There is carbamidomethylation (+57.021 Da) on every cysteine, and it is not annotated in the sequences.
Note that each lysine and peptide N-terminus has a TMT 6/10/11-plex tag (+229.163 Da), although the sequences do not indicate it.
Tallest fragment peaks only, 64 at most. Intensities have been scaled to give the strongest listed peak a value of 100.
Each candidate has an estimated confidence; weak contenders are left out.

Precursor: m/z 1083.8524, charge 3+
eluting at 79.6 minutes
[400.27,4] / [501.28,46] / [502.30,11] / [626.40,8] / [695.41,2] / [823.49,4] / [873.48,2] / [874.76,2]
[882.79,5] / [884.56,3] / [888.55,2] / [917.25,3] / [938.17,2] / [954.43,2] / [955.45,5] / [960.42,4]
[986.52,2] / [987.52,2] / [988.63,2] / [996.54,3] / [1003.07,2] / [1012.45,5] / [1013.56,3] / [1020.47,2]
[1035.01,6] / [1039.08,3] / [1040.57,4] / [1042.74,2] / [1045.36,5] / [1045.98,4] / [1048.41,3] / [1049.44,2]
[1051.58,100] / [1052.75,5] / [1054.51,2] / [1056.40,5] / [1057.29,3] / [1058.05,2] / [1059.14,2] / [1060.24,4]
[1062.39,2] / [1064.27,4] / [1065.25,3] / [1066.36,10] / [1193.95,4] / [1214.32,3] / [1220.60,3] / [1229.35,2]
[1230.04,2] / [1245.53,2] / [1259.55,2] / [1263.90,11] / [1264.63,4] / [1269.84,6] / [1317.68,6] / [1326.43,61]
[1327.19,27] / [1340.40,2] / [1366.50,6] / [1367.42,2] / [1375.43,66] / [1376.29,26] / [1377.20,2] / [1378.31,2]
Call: VGDPPQPLPEEPMEVQGAERAS(ph)PEPQR, high
Elemental formula: C133[13C]4H219N37[15N]O49PS
Calculated monoisotopic mass: 3248.5376 Da
Precursor mass error: -0.7 ppm
Matched intensity: 41%
Organism: Homo sapiens
Precursor neutral mass: 3248.535 Da
Ion assignments:
ion	m/z
y3	400.27
y5	626.40
y8	1020.47
y10	1220.60
y21 2+	1214.32
y24 2+	1375.43
b3	501.28
b6	823.49
b14 2+	873.48
b22-H3PO4 2+	1263.90
y23 2+ or y24-H3PO4 2+	1326.43
b3 iso1	502.30

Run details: The material is from Homo sapiens. Conditions of this sample: fraction: 5. Protease for the digest: trypsin. The instrument in this experiment was Orbitrap Fusion Lumos; ions were fragmented by CID. Fragment masses are of low resolution, good to about 0.5 m/z.